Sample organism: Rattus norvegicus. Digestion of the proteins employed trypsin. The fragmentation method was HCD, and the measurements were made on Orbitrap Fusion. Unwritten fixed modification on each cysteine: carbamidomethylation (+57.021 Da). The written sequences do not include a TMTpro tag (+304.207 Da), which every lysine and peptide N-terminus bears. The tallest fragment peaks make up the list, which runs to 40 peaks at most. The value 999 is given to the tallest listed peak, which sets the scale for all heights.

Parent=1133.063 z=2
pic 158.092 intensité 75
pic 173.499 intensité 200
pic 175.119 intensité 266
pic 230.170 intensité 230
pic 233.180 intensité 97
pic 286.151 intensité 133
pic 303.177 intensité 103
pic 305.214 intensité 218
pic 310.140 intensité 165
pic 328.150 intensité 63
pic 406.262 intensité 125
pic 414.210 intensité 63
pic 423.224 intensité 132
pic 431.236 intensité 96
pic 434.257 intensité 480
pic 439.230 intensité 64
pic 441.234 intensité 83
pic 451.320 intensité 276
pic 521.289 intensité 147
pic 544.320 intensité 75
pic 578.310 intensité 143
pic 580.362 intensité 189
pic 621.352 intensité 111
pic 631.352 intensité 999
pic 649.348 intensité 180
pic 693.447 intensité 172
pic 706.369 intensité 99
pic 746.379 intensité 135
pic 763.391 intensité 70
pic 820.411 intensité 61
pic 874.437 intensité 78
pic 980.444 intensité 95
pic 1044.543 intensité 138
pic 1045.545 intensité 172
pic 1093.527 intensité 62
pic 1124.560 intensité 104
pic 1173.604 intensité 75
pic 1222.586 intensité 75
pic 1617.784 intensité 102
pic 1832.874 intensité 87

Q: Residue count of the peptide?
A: A total of 19 residues.

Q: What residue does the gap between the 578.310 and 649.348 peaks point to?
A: A gap of 71.038 fits alanine (A), residue mass 71.037.

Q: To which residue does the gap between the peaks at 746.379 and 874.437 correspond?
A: The observed gap, 128.058, agrees with the residue mass of glutamine (Q), 128.059.

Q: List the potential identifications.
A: ESGAGGGCLQGLQDSLQQR - 99%

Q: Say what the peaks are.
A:
175.119  y1 +R
303.177  y2 +Q
431.236  y3 +Q
544.320  y4 +L
631.352  y5 +S
746.379  y6 +D
874.437  y7 +Q
1044.543  y9 +GL
434.257  b1 +E
521.289  b2 +S
578.310  b3 +G
649.348  b4 +A
706.369  b5 +G
763.391  b6 +G
820.411  b7 +G
980.444  b8 +C
1093.527  b9 +L
158.092  y1-NH3
286.151  y2-NH3
414.210  y3-NH3
406.262  a1
621.352  a4
1124.560  parent-NH3(2+)
305.214  whole tag
1045.545  y9 isotope